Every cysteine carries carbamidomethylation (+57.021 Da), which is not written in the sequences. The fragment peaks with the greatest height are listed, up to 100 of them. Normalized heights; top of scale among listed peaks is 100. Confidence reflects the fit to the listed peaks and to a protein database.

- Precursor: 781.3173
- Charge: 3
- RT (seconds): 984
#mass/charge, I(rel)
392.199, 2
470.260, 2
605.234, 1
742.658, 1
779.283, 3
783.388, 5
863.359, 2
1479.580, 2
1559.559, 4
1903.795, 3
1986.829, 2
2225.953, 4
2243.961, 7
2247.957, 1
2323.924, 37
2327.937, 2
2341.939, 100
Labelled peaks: 470.26 y4; 783.39 y7; 392.20 y7++; 1903.80 y16; 1559.56 b12; 1986.83 y17-H3PO4; 605.23 b5-H3PO4; 2341.94 precursor
Ranked matches:
* EKT(ph)PS(ph)PKEEDEEPESPPEK 0.90
Modifications: phosphorylation on T3 and phosphorylation on S5 | Theoretical neutral mass: 2340.9288 Da | Precursor error: +0.6 ppm | Explained intensity: 67% | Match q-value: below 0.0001 | Source protein: Nuclear ubiquitous casein and cyclin-dependent kinase substrate 1 (NUCKS1, Q9H1E3) | Protein positions: 200-218 | Neutral mass: 2340.930 Da

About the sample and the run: Taxonomy: Homo sapiens. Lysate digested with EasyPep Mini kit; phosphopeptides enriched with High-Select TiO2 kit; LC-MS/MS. Experimental condition: strain: HEK293T; material: cell lysate; extract: TiO2 phosphopeptide enrichment. Protease for the digest: trypsin.